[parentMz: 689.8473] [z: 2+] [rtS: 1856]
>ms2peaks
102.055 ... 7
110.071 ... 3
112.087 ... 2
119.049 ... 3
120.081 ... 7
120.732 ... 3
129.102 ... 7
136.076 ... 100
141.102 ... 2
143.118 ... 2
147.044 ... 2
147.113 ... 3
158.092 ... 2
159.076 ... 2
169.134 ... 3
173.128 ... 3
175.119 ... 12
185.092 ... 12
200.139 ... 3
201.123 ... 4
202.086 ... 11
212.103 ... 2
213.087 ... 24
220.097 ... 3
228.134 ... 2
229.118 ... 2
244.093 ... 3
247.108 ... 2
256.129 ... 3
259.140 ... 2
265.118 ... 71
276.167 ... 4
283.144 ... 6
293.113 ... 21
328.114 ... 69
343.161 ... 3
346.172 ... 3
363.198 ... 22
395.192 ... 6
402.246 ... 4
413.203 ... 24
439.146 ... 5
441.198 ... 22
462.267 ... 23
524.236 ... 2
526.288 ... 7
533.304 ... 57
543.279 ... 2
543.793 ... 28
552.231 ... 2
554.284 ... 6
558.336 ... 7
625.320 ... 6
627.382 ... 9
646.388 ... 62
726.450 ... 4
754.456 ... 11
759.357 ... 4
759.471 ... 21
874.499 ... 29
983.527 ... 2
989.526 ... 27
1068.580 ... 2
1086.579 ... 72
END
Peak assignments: imm(E) at 102.055 | imm(R-NH3) at 112.087 | imm(Y) at 136.076 | y1-NH3 at 158.092 | y1 at 175.119 | PD-CO internal at 185.092 | DI-CO internal at 201.123 | PD internal at 213.087 | DI internal at 229.118 | y2-NH3 at 259.140 | a2 at 265.118 | y2 at 276.167 | b2 at 293.113 | PDD internal at 328.114 | y3-NH3 at 346.172 | y3 at 363.198 | PDDI internal at 441.198 | y4 at 462.267 | y5 at 533.304 | y10++ at 543.793 | PDDIL internal at 554.284 | PDDILA internal at 625.320 | y6 at 646.388 | y7 at 759.471 | y8 at 874.499 | y9 at 989.526 | y10 at 1086.579
Peptide: YEPDDILAVSTR, probability 99%
PTMs: none
Bonds covered: 10 of 11
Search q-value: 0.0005
Protein match: Small ribosomal subunit protein uS2 (rps2, O26150)
Location: 61-72
Protein's organism: Methanothermobacter thermautotrophicus
Probable second peptide in the scan: DADKLTDPNLNDPVGVGLGR/3 at m/z 689.36, with y4 at 402.246 | b5 at 543.279 | y6 at 558.336 | y8 at 754.456 | b7 at 759.357 | y10 at 983.527

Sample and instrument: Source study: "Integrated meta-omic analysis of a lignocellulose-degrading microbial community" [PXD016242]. Conditions of this sample: organism: SEM1b microbial consortium (Ruminiclostridium thermocellum, Coprothermobacter proteolyticus, Methanothermobacter thermautotrophicus and others); material: cells from culture; medium: spruce cellulose medium; time: 13 h. Peptides were produced with trypsin as the protease. Peptides were fragmented with HCD and the spectra were recorded on Q Exactive.